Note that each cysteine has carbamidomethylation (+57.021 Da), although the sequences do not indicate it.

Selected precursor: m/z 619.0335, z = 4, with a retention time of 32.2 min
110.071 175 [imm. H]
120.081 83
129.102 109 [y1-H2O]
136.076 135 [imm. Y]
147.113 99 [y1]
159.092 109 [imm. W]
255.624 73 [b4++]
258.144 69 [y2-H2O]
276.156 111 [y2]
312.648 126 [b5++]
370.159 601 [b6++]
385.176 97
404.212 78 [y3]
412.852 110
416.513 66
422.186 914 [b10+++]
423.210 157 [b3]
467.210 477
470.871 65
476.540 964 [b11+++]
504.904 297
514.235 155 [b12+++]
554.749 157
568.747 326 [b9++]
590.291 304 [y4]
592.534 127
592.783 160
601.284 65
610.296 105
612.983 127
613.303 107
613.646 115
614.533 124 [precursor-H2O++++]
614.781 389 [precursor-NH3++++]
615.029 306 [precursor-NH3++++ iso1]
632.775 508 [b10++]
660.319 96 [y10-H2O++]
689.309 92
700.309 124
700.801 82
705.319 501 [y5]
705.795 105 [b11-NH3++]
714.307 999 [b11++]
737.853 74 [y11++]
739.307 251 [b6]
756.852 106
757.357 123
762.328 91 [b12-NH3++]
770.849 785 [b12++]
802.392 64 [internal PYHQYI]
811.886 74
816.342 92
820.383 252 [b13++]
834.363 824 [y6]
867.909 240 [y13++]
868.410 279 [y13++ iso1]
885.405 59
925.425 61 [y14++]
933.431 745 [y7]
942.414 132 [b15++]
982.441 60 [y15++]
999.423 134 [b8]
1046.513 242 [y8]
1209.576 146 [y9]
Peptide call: REHSNDPYHQYIVEDWQEK
Est. probability: 0.99
Formula: C109H153N31O36
Calculated monoisotopic mass: 2472.1095 Da
Mass error: -1.8 ppm
Bonds covered: 15 of 18
Order taken from the database: R1-H3, P7-Y8

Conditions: Fragmentation was carried out by HCD. The peptides are synthetic standards.